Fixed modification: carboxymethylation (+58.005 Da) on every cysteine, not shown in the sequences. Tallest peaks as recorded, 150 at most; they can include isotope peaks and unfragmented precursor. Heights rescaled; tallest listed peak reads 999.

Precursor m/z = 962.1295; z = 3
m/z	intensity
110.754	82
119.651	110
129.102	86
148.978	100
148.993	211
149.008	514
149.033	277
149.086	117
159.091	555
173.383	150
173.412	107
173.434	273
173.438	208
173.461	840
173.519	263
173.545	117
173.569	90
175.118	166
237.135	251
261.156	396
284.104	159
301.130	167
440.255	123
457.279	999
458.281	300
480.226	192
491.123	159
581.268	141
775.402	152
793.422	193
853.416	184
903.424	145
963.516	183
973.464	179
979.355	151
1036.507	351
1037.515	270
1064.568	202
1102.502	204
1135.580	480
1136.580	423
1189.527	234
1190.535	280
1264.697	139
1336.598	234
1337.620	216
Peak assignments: y2+ +NK 261.156, y4+ +PV 457.279, y9+ 973.464, y10+ +E 1102.502, y11+ +S 1189.527, y12+ +F 1336.598, b2+ +VH 237.135, b4+ +NE 480.226, b7+ +SIL 793.422, b9+ +DQ 1036.507, b10+ +V 1135.580, y1-H2O+ 129.102, y4-NH3+ 440.255, b7-H2O+ 775.402, internal WN 301.130, imm(W) 159.091, y4+ isotope 458.281, b9+ isotope 1037.515, b10+ isotope 1136.580, y11+ isotope 1190.535
Best match: VHNESILDQVWNIFSEAS(fo)NSEPVNK
Assignment confidence: 20%
Could also be: VHNESILDQVWNIFSEASNS(fo)EPVNK [20%]; something else [60%]
Neutral mass: 2883.367 Da

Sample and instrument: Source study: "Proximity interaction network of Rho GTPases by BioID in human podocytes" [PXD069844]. Source organism: Homo sapiens. Sample conditions: material: immortalized podocytes, streptavidin pulldown. Proteins were proteolysed with trypsin. Instrument of acquisition: Orbitrap Fusion.